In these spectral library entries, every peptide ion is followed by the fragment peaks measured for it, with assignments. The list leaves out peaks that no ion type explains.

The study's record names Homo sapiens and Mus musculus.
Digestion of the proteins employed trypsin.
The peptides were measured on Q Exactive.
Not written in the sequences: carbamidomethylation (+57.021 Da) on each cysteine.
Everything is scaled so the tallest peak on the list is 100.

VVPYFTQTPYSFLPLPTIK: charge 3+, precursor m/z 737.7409
[668.433,100] [y6]
[120.081,87] [Imm-F]
[458.296,61] [y4]
[171.149,41] [a2]
[233.128,29] [internal-PY-CO]
[136.075,28] [Imm-Y]
[261.123,24] [internal-PY]
[199.144,21] [b2]
[183.149,16] [internal-LP-CO]
[408.189,14] [internal-PYF]
[147.112,14] [y1]
[330.144,14] [internal-PYS-H2O]
[781.510,13] [y7]
[129.102,13] [y1-H2O]
[1275.740,11] [y11]
[440.285,11] [y4-H2O]
[637.299,11] [internal-PYFTQ]
[211.144,10] [internal-LP]
[928.581,9] [y8]
[260.196,9] [y2]
[181.097,8] [internal-TP-H2O]
[509.240,8] [internal-PYFT]
[101.071,8] [Imm-Q]
[334.720,8] [y6(2+)]
[294.180,7] [internal-LPT-H2O]
[348.156,6] [internal-PYS]
[235.106,6] [internal-SF]
[199.108,6] [internal-TP]
[312.191,6] [internal-LPT]
[936.474,5] [b8]
[409.243,5] [internal-PLPT]
[130.086,5] [y1-NH3]
[608.307,3] [internal-PYSFL]
[207.112,3] [internal-SF-CO]
[230.113,3] [internal-TQ]
[215.138,3] [internal-TI]
[571.380,3] [y5]
[522.328,3] [internal-PLPTI]
[197.128,3] [internal-VP]
[171.113,2] [internal-TP-CO]
[495.223,2] [internal-PYSF]
[650.419,2] [y6-H2O]
Confidence: near certain, 99%